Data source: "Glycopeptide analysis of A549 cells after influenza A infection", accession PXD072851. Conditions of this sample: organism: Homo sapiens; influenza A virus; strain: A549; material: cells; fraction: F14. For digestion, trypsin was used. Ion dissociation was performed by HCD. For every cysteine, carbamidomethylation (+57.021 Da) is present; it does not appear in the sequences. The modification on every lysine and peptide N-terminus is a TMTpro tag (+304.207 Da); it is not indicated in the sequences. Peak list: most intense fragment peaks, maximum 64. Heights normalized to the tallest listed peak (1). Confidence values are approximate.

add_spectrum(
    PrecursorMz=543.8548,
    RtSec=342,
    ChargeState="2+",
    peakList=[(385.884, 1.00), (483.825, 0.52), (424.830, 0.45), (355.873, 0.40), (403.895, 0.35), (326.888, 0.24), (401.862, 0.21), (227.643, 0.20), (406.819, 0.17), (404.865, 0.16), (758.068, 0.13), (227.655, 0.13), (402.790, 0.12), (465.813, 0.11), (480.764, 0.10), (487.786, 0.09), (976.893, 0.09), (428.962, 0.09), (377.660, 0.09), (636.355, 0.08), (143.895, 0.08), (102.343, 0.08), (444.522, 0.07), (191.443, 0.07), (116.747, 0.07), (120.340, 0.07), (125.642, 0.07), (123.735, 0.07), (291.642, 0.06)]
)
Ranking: unassigned
Observed mass: 1085.695 Da